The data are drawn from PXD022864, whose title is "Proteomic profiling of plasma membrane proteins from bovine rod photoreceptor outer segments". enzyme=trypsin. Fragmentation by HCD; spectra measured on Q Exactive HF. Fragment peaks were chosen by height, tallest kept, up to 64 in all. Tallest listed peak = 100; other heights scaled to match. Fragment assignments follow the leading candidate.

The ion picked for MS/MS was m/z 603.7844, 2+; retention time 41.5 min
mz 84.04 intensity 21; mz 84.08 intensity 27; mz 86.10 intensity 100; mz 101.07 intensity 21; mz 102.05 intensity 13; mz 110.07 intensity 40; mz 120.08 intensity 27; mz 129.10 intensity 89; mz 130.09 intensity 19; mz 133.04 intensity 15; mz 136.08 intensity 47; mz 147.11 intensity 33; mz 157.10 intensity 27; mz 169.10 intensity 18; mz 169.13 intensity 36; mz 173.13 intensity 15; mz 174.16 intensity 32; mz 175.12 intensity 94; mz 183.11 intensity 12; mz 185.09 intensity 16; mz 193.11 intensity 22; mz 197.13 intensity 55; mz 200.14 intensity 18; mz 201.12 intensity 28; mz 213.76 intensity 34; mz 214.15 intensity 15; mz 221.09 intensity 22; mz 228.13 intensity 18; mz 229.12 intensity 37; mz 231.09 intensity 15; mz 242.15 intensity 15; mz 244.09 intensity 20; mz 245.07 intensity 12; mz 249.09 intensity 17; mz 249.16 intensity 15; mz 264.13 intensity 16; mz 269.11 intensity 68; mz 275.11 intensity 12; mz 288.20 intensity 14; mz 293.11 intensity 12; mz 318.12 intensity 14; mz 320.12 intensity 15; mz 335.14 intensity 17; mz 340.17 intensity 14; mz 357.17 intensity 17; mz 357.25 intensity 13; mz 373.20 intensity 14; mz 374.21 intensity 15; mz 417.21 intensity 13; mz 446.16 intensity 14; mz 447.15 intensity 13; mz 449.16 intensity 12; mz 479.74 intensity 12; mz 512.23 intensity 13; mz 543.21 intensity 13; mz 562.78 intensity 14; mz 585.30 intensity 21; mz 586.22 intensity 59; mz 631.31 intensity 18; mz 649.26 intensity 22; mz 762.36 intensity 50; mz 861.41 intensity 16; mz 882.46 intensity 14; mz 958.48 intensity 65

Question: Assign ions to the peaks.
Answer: 175.12 is y(1), 649.26 is y(5), 762.36 is y(6), 861.41 is y(7), 958.48 is y(8), 479.74 is y(8)(2+), 249.09 is b(2), 185.09 is b(2)-CH4SO, 221.09 is a(2), 84.04 is imm. Q-NH3, 86.10 is imm. L/I, 101.07 is imm. Q, 133.04 is imm. C(cam)

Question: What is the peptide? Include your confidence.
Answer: {"M(+15.99)TPVLAC(+57.02)QDR": 0.98}

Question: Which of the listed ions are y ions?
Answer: y1, y5, y6, y7 and y8.

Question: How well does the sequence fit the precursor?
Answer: Computed m/z 603.7839, giving +0.8 ppm error.